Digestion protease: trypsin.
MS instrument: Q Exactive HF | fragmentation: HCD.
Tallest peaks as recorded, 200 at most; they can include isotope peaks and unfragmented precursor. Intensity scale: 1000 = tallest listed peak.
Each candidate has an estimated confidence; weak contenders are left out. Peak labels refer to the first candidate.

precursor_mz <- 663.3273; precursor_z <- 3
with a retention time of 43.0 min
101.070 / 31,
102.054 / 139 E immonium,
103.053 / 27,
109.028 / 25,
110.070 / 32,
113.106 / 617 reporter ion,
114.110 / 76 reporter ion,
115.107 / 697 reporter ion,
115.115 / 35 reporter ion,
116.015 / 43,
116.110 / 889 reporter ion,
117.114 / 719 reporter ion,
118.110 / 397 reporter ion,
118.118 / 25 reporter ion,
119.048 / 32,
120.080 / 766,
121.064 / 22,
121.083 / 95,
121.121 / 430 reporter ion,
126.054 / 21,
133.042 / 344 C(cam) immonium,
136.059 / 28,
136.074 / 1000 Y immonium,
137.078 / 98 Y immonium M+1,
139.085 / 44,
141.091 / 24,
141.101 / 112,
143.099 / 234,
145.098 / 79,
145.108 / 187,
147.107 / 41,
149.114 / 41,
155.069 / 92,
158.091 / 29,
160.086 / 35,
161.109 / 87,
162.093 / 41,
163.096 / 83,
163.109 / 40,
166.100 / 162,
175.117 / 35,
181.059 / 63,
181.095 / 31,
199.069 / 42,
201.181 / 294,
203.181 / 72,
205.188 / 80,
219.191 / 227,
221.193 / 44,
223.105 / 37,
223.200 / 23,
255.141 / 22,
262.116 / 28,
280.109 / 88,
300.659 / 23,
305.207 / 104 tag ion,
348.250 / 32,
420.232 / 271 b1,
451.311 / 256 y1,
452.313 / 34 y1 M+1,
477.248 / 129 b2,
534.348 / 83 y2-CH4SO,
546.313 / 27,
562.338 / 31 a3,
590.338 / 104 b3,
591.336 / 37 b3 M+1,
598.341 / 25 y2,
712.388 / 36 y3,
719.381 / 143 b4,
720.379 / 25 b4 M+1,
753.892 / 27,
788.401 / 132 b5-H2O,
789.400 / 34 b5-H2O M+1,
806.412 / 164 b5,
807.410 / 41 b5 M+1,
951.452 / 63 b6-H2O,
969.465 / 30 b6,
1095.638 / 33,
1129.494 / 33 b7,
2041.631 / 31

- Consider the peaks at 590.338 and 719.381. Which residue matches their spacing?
  The match is glutamate (E): gap 129.043, residue mass 129.043.

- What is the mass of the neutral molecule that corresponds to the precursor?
  From (m/z − 1.00728) × 3 we get 1986.960 Da.

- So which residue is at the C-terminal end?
  The residue is lysine (K).

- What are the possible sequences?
  (+304.21)-N(+0.98)GLESYC(+57.02)FNM(+15.99)K(+304.21)
Estimated confidence: very strong

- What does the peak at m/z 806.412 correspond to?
  The signal at m/z 806.412 is annotated b5: the first 5 residues (NGLES), charge 1+.

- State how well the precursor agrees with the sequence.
  Since the calculated m/z is 663.3286, the error works out to -2.0 ppm.

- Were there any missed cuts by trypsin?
  No.